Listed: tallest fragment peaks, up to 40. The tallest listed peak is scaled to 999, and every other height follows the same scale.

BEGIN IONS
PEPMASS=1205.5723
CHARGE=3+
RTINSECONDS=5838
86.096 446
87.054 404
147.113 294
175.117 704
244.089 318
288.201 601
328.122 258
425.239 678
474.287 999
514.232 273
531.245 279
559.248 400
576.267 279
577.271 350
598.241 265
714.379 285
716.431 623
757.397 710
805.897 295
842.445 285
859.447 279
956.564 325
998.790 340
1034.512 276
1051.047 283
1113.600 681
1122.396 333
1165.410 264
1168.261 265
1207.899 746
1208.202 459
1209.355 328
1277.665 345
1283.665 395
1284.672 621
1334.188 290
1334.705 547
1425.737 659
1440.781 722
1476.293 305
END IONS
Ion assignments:
* 175.12 = y1
* 288.20 = y2
* 474.29 = y3
* 956.56 = y7
* 1425.74 = y12
* 576.27 = b5
* 1113.60 = b10
* 559.25 = b5-NH3
* 425.24 = PLDV internal
* 598.24 = PDDAAQ internal
* 86.10 = L/I immonium
* 87.05 = N immonium
Suggested sequence: LANNYPLDVLYFADSMGSMSPDDAAQIIQWLR
Confidence: 60%
Measured neutral mass: 3613.695 Da

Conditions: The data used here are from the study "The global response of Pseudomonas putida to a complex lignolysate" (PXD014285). Sample: Pseudomonas putida KT2440. Sample details: strain: KT2440; material: cell pellet; time: 10 hours. Protease for the digest: trypsin. Recorded on 6550 iFunnel Q-TOF LC/MS.